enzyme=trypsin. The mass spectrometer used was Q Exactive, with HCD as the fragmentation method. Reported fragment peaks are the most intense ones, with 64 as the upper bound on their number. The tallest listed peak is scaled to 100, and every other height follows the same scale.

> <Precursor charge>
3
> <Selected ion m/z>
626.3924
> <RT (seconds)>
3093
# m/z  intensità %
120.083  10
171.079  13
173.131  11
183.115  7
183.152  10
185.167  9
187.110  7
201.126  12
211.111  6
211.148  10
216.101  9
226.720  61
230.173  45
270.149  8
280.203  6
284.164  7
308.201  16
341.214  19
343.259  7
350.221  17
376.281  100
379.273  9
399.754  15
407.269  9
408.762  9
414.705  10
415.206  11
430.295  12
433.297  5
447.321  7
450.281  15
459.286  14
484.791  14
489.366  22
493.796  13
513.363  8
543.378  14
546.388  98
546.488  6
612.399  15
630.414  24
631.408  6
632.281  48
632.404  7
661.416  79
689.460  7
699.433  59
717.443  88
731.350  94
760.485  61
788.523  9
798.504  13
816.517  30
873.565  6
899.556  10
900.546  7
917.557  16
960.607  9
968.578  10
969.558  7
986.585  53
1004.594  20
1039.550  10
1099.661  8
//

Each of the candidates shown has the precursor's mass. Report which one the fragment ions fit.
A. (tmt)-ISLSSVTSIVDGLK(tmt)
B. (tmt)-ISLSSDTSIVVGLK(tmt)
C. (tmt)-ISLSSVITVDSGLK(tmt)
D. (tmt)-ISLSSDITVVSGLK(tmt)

Answer: A
Matched b and y ion counts: 15 for A, 8 for B, 9 for C and 8 for D.

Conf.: 99%
Peak identities: 376.281 -> y1+ | 489.366 -> y2+ | 546.388 -> y3+ | 661.416 -> y4+ | 760.485 -> y5+ | 873.565 -> y6+ | 960.607 -> y7+ | 343.259 -> b1+ | 430.295 -> b2+ | 543.378 -> b3+ | 630.414 -> b4+ | 717.443 -> b5+ | 816.517 -> b6+ | 917.557 -> b7+ | 1004.594 -> b8+ | 612.399 -> b4-H2O+ | 699.433 -> b5-H2O+ | 798.504 -> b6-H2O+ | 899.556 -> b7-H2O+ | 986.585 -> b8-H2O+ | 1099.661 -> b9-H2O+ | 788.523 -> a6+ | 173.131 -> internal SL-CO | 183.115 -> internal SL-H2O | 187.110 -> internal SV | 201.126 -> internal SL | 230.173 -> cleaved tag | 631.408 -> b4+ M+1 | 900.546 -> b7-H2O+ M+1